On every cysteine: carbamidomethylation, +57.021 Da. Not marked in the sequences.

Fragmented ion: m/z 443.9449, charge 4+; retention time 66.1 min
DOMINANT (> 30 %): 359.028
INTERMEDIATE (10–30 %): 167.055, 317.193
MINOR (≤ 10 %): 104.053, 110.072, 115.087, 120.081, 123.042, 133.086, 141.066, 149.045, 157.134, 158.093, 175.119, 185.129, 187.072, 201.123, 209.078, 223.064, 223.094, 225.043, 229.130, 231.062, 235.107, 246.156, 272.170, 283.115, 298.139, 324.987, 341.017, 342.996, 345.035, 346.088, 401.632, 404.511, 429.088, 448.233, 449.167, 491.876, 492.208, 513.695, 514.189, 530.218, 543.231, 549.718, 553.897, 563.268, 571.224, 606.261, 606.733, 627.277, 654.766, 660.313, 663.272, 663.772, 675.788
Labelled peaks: none
Sequence: unidentified
Neutral mass: 1771.750 Da

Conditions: The sample material stems from Arabidopsis thaliana. The study asks how the receptor-like kinase FERONIA controls ABA-mediated seed germination through the cytoplasmic kinase CARK1. The single deposited run is an LC-MS/MS analysis of CARK1 protein pulled down by immunoprecipitation, used to map the residues that FER phosphorylates. IP pull-down proteins on beads denatured in GdmCl, filter-aided trypsin digestion (10 kDa), C18 stage-tip desalting; nanoLC C18 90 min gradient on Q Exactive HF-X, positive DDA top-20 HCD. Recorded for this sample: material: immunoprecipitated protein; extract: immunoprecipitation, tryptic digest. Proteolysis was carried out with trypsin. Tandem mass spectra were obtained by HCD.